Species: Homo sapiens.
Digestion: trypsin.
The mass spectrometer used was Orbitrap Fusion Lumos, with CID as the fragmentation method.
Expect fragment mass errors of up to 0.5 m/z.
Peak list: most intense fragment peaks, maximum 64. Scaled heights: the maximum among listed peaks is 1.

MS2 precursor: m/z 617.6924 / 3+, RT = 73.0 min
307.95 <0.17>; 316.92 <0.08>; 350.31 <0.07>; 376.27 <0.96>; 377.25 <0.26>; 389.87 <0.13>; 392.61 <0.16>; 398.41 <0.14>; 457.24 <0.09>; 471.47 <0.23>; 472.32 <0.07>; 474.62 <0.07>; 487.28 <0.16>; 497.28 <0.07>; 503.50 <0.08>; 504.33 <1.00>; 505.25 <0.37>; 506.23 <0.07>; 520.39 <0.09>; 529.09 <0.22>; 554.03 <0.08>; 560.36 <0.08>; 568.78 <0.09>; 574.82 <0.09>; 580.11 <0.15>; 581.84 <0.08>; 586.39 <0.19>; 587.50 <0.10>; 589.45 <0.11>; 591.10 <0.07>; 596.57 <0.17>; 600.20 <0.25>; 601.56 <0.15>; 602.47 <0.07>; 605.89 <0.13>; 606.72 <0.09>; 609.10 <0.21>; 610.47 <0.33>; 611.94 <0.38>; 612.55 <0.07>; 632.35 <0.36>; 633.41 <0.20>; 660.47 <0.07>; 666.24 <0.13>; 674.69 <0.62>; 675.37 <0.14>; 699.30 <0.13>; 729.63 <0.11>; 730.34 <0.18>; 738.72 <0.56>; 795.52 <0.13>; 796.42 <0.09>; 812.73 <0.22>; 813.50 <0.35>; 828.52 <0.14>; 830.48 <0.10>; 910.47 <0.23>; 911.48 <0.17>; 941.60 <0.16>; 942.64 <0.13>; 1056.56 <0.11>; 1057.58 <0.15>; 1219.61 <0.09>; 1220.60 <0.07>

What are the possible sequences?
ILDK(tmt)LEDYQQK(tmt)
ID confidence: 0.99

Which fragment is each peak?
- 376.27: y1
- 504.33: y2
- 632.35: y3
- 316.92: y3++
- 795.52: y4
- 910.47: y5
- 350.31: b4++
- 941.60: b6
- 471.47: b6++
- 1056.56: b7
- 529.09: b7++
- 1219.61: b8
- 610.47: b8++
- 674.69: b9++
- 738.72: b10++
- 487.28: y2-NH3
- 601.56: b8-H2O++
- 729.63: b10-H2O++
- 611.94: p-H2O+++
- 377.25: y1 isotope
- 505.25: y2 isotope
- 796.42: y4 isotope
- 911.48: y5 isotope
- 1220.60: b8 isotope